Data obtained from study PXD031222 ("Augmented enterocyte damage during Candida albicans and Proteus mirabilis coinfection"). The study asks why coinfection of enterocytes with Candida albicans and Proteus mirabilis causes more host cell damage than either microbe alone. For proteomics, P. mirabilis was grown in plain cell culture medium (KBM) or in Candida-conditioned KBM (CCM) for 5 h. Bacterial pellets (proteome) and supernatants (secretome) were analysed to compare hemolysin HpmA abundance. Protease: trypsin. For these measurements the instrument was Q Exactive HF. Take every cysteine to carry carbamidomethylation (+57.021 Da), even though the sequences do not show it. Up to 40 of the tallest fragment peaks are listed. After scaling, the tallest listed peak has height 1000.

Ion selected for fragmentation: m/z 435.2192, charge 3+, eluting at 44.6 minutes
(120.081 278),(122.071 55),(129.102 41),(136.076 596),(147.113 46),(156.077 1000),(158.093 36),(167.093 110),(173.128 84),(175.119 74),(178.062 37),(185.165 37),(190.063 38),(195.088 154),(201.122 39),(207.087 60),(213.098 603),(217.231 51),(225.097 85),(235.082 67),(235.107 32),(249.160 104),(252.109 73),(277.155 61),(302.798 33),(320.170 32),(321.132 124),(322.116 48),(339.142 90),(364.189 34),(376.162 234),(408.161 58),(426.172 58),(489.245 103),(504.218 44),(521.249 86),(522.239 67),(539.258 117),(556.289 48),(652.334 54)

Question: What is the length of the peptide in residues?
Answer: 11 residues long.

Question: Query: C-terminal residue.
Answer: It is histidine (H).

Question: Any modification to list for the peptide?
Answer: The answer is no.

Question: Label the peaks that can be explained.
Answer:
immonium Y 136.076
y1 156.077
a2 173.128
y2-H2O 195.088
b2 201.122
int(HS-H2O) 207.087
y2 213.098
int(HS) 225.097
int(LY-CO) 249.160
int(NH) 252.109
int(LY) 277.155
int(SNH-H2O) 321.132
int(SNH) 339.142
int(SLY) 364.189
y3 376.162
int(SNHS) 426.172
y4 489.245
b5-H2O 521.249
b5 539.258

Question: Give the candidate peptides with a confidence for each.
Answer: LSNHSLYLYGH
Confidence in the match: 0.99

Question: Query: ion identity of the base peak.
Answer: m/z 156.077 is assigned as y1, that is, the last residue (H), charge 1+.

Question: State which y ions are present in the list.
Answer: y1, y2, y3 and y4.

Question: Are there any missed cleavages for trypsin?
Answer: Count: 0.